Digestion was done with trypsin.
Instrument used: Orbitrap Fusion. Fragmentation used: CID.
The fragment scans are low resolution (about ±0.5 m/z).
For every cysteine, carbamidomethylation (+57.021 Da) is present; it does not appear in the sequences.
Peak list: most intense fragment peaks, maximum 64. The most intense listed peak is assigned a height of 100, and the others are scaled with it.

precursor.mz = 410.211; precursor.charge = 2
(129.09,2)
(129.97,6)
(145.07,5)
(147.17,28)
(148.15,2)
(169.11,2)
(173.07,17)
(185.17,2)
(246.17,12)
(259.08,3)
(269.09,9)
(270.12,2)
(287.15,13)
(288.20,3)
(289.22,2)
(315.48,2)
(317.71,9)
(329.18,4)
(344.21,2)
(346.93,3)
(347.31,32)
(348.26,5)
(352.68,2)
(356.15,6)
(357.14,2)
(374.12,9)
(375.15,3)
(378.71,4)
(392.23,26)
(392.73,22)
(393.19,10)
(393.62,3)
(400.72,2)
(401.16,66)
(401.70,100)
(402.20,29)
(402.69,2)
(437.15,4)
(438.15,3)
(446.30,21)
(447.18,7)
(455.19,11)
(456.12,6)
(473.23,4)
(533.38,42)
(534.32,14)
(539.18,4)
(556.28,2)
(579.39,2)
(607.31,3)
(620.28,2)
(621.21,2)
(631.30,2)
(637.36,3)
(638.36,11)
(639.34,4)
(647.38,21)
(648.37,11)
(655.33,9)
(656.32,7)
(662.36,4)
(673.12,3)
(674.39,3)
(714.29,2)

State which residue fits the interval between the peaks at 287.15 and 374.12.
Difference 86.97, in line with serine (S) (residue mass 87.03).

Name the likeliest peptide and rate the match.
DGNSVTVK (confidence 99%)

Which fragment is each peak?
{"prec-18^2+": 401.70, "y5": 533.38, "y3": 347.31, "y1": 147.17, "y6": 647.38, "y4": 446.30, "b2": 173.07, "y5 13C": 534.32, "b3": 287.15, "y2": 246.17, "y6 13C": 648.37, "b5-18": 455.19, "b3-18": 269.09, "b7-18": 655.33, "b4": 374.12, "y4 13C": 447.18, "b4-18": 356.15, "a2": 145.07, "y3-18": 329.18, "b5": 473.23, "b4 13C": 375.15, "a3": 259.08, "y1-18": 129.09, "b6-18": 556.28}